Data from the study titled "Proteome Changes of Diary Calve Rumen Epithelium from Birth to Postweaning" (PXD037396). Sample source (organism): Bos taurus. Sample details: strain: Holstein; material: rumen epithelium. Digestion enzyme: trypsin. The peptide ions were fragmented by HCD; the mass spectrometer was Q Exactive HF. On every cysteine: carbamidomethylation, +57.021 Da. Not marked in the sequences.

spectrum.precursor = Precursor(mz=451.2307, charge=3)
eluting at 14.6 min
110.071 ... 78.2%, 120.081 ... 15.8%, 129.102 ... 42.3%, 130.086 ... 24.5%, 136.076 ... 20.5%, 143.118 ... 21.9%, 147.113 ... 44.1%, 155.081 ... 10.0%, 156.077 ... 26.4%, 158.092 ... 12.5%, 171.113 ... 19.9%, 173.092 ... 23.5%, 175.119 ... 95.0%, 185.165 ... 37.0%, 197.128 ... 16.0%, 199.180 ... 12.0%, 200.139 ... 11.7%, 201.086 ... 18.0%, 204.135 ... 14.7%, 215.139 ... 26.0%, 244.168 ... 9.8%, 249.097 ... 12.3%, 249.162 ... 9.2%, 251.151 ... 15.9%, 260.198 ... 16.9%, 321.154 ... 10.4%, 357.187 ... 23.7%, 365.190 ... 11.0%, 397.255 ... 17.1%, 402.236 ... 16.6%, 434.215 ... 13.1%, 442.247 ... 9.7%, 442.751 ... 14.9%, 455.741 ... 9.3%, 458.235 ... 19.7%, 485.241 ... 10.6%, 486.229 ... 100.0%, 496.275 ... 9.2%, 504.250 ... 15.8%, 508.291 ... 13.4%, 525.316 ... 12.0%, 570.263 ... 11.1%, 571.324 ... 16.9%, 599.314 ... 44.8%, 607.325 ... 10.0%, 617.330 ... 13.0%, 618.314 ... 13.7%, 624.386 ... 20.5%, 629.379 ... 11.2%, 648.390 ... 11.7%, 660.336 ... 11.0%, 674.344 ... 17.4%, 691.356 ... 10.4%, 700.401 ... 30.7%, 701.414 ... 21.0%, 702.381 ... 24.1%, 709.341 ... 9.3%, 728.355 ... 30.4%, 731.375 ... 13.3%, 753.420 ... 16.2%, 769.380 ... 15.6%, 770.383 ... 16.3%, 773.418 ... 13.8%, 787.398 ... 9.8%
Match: LVGLEMSHGSHGK
Posterior probability: 0.90
Modifications: none
Calculated monoisotopic mass: 1350.6714 Da
Error: -0.8 ppm
Bond coverage: 5 of 12
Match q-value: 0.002
Source protein: Retinol dehydrogenase 13 (RDH13, F6PY02)
Protein positions: 334-346
Protein's organism: Bos taurus
Matched peaks: imm H (110.071); y1-H2O (129.102); y1-NH3 (130.086); y1 (147.113); a2 (185.165); y2 (204.135); b8^2+ (434.215); y5 (485.241); y11^2+ (570.263); y7 (709.341)